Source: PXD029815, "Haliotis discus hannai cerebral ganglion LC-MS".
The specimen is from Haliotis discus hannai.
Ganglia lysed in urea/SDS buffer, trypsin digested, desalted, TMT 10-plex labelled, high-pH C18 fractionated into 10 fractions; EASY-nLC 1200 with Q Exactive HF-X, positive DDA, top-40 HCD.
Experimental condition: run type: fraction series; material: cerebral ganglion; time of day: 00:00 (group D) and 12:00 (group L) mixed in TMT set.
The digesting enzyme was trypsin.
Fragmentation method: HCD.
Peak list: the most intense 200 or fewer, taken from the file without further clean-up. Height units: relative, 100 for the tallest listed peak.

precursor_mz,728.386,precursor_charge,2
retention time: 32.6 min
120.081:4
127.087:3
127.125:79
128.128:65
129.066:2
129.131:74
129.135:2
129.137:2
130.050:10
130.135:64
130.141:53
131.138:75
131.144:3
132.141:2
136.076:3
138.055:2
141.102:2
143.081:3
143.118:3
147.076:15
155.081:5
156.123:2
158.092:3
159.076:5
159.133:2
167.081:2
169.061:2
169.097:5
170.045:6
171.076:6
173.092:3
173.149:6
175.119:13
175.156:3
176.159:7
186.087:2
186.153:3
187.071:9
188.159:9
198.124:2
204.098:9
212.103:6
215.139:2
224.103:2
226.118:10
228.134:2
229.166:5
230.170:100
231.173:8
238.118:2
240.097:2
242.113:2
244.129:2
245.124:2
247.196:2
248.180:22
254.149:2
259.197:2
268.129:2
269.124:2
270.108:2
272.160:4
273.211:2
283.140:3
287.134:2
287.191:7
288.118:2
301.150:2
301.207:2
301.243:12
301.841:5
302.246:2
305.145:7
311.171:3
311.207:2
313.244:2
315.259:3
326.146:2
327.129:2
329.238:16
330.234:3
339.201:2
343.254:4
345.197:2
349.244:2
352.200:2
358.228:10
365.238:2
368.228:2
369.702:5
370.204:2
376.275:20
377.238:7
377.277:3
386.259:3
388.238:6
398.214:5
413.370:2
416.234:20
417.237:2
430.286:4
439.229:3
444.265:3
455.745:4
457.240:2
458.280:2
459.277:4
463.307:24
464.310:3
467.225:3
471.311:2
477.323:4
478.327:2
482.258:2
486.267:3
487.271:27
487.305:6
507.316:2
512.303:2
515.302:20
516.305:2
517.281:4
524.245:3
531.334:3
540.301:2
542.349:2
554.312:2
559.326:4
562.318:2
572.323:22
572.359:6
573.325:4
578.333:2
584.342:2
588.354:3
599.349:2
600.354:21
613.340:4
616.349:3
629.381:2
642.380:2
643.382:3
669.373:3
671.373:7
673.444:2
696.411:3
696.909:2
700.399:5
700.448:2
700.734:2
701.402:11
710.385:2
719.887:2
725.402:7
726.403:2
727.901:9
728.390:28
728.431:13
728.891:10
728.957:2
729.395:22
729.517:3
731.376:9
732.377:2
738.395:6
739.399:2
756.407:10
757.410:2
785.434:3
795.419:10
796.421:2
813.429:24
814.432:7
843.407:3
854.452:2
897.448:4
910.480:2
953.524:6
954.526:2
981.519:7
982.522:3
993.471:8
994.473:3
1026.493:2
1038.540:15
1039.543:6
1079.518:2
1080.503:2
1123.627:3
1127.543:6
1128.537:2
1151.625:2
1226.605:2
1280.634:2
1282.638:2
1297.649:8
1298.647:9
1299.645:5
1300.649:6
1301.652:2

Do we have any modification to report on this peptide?
Yep: a TMT 6/10/11-plex tag on the N-terminus.

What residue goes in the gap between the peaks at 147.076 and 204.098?
Measured gap 57.022 versus residue mass 57.021: a match to glycine (G).

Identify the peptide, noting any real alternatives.
(tmt)-GEVGPSGPAGLTGQ (confidence 0.99)

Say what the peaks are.
127.125 (reporter ion), 128.128 (reporter ion), 129.066 (y1-H2O), 129.131 (reporter ion), 129.135 (reporter ion), 129.137 (reporter ion), 130.135 (reporter ion), 130.141 (reporter ion), 131.138 (reporter ion), 131.144 (reporter ion), 132.141 (reporter ion isotope), 147.076 (y1), 186.087 (y2-H2O), 187.071 (y2-NH3), 204.098 (y2), 224.103 (int. GPS-H2O), 226.118 (int. GPA), 230.170 (tag ion), 231.173 (tag ion isotope), 242.113 (int. GPS), 254.149 (int. VGP), 259.197 (a1), 272.160 (int. GLT), 283.140 (int. GPAG), 287.134 (y3-H2O), 287.191 (b1), 288.118 (y3-NH3), 305.145 (y3), 339.201 (int. PAGL), 388.238 (a2), 416.234 (b2), 417.237 (b2 isotope), 457.240 (y5-H2O), 467.225 (int. PSGPAG), 487.305 (a3), 515.302 (b3), 516.305 (b3 isotope), 554.312 (b4-H2O), 572.323 (b4), 573.325 (b4 isotope), 669.373 (b5), 738.395 (b6-H2O), 739.399 (b6-H2O isotope), 756.407 (b6), 757.410 (b6 isotope), 785.434 (a7), 795.419 (b7-H2O), 796.421 (b7-H2O isotope), 813.429 (b7), 814.432 (b7 isotope), 910.480 (b8), 953.524 (a9), 954.526 (a9 isotope), 981.519 (b9), 982.522 (b9 isotope), 1038.540 (b10), 1039.543 (b10 isotope), 1123.627 (a11), 1151.625 (b11)

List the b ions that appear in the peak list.
b1, b2, b3, b4, b5, b6, b7, b8, b9, b10 and b11.

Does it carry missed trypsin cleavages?
No missed cleavages.

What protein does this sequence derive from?
Type I collagen (A0A3G1ZIU1), residues 1006 to 1019.